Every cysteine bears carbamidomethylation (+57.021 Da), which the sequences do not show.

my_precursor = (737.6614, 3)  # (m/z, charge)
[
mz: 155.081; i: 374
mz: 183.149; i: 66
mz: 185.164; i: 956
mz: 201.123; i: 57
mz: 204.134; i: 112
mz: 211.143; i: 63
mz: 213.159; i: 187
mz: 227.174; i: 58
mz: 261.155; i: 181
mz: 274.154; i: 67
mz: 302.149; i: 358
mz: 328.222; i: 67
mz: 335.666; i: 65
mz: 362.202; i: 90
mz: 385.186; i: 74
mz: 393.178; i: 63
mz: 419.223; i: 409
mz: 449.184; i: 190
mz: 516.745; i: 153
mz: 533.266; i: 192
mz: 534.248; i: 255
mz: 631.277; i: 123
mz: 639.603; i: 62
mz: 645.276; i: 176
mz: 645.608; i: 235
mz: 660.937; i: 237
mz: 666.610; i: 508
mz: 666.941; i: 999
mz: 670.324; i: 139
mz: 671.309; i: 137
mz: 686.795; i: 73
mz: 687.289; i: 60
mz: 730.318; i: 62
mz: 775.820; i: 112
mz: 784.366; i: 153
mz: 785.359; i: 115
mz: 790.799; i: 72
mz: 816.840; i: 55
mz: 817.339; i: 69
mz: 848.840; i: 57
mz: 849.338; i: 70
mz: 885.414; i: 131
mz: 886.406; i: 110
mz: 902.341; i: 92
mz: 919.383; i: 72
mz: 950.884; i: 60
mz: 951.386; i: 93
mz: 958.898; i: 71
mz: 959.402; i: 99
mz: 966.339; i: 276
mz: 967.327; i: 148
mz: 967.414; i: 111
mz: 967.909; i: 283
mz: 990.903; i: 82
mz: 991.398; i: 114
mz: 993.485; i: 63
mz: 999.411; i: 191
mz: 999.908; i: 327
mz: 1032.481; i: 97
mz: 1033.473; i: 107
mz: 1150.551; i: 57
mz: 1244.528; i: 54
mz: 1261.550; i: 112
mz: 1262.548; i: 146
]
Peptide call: VIPGFM[Oxidation]CQGGDFTNHNGTGGK as its M+1 isotope
Conf.: 85%
Next best: VIPGFM[Oxidation]CQ[Deamidated]GGDFTNHNGTGGK - 5%
Formula: C93H140N28O31S2 | Theoretical neutral mass: 2208.9681 Da | Explained intensity: 66% | Backbone bonds with an ion: 13 of 20 | Taxon: Sparus aurata | Neutral mass: 2209.962 Da (M+1 peak) | Residues the ladder does not order: V1-I2, G4-F5, M6-Q8, G9-D11, G20-K21
Peak annotations for the leading candidate: 204.134 y2; 261.155 y3; 362.202 y4; 419.223 y5; 533.266 y6; 670.324 y7; 335.666 y7^2; 784.366 y8; 885.414 y9; 1032.481 y10; 516.745 y10^2; 1261.550 y13; 631.277 y13^2; 848.840 y16^2; 950.884 y18^2; 999.411 y19^2; 666.610 y19^3; 213.159 b2; 1244.528 y13-NH3; 686.795 y14-NH3^2; 816.840 y16-CH4SO^2; 967.414 y19-CH4SO^2; 990.903 y19-NH3^2; 185.164 a2; 302.149 int(PGF); 449.184 int(PGFM[Oxidation]); 666.941 y19^3 iso1; 817.339 y16-CH4SO^2 iso1; 849.338 y16^2 iso1; 951.386 y18^2 iso1; 967.909 y19-CH4SO^2 iso1; 991.398 y19-NH3^2 iso1; 999.908 y19^2 iso1; 1262.548 y13 iso1

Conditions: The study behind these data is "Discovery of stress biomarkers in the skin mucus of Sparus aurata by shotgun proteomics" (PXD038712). Organism of origin: Sparus aurata. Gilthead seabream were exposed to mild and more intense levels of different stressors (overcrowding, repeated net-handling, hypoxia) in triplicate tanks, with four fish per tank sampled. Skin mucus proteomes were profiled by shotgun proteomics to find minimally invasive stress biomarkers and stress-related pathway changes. Sample details: material: skin mucus; treatment: hypoxia. Enzyme: trypsin. Recorded on Q Exactive.